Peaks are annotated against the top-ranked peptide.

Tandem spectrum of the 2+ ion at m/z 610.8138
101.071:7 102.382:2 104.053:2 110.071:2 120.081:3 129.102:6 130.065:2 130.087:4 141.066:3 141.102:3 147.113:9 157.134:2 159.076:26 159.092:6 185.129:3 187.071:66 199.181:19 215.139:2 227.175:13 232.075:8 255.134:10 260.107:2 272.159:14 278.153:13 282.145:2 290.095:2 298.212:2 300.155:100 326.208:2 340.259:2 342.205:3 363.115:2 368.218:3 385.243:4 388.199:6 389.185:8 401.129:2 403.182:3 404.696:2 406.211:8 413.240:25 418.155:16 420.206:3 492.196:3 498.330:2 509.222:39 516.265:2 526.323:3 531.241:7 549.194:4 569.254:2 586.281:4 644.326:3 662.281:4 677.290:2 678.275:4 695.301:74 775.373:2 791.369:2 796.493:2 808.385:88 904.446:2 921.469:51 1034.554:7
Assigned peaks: 147.113 -> y1 | 278.153 -> y2 | 406.211 -> y3 | 509.222 -> y4 | 695.301 -> y5 | 808.385 -> y6 | 404.696 -> y6^2+ | 921.469 -> y7 | 1034.554 -> y8 | 187.071 -> b2 | 300.155 -> b3 | 413.240 -> b4 | 526.323 -> b5 | 129.102 -> y1-H2O | 130.087 -> y1-NH3 | 388.199 -> y3-H2O | 389.185 -> y3-NH3 | 492.196 -> y4-NH3 | 678.275 -> y5-NH3 | 904.446 -> y7-NH3 | 282.145 -> b3-H2O | 159.076 -> a2 | 272.159 -> a3 | 385.243 -> a4 | 498.330 -> a5 | 157.134 -> internal AL-CO | 185.129 -> internal AL | 199.181 -> internal LL-CO | 227.175 -> internal LL | 232.075 -> internal CQ | 260.107 -> internal QM | 290.095 -> internal WC | 298.212 -> internal ALL | 340.259 -> internal LLL | 363.115 -> internal CQM | 403.182 -> internal LWC | 418.155 -> internal WCQ | 516.265 -> internal LLWC | 531.241 -> internal LWCQ | 549.194 -> internal WCQM | 101.071 -> imm Q | 104.053 -> imm M | 159.092 -> imm W
First choice: DALLLWCQMK
Probability correct: 0.99
Calculated mass: 1219.6093 Da | Mass error: +3.0 ppm | Matched intensity: 92% | Order not fixed by the main ion series: D1-A2

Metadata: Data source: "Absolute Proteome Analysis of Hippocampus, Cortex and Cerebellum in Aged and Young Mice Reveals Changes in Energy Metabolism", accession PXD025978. Taxon: Mus musculus. The sample: strain: C57BL/10J; extract: SDS lysate, MED FASP LysC and trypsin digest. Proteins were proteolysed with trypsin. Mass spectrometer: Q Exactive HF. Fragmentation method: HCD.